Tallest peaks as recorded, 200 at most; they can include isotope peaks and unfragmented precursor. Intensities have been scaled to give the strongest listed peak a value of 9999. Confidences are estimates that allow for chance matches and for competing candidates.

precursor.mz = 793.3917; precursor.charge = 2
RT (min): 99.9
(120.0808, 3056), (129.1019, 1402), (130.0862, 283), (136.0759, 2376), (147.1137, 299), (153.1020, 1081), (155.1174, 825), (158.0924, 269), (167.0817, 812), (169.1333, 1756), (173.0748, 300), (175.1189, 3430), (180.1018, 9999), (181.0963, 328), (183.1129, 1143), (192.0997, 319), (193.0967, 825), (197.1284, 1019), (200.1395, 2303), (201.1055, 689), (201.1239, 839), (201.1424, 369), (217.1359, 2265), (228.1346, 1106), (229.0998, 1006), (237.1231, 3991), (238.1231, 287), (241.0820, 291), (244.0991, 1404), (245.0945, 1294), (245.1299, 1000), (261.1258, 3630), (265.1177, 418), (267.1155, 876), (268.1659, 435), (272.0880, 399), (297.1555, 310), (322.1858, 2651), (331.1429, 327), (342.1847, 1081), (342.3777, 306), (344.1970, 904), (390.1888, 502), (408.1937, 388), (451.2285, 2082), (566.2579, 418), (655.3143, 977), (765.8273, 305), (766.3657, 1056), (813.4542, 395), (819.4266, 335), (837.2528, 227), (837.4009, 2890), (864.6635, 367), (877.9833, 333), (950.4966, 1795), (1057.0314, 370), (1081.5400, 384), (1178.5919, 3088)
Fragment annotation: imm. F = 120.0808; y1-NH3 = 158.0924; y1 = 175.1189; b2-CH4SO = 197.1284; b2 = 261.1258; y2 = 322.1858; int. PMI = 342.1847; b3-CH4SO = 344.1970; b3-H2O = 390.1888; b3 = 408.1937; y3 = 451.2285; y4 = 566.2579; y6 = 766.3657; y7 = 837.4009; y8 = 950.4966; y9 = 1081.5400; y10 = 1178.5919
Proposed sequence: IM[Oxidation]FPMIATVDEFR
Match probability: 0.99
Modified residues: oxidation on M2 | Formula: C72H112N16O20S2 | Monoisotopic mass: 1584.7680 Da | Bonds covered: 10 of 12 | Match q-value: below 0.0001 | Precursor neutral mass: 1584.769 Da

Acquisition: Material from Priestia megaterium NBRC 15308 = ATCC 14581 was analysed. Experimental condition: strain: NBRC 15308 (ATCC 14581). Proteins were subjected to digestion with trypsin. MS/MS acquired on Q Exactive.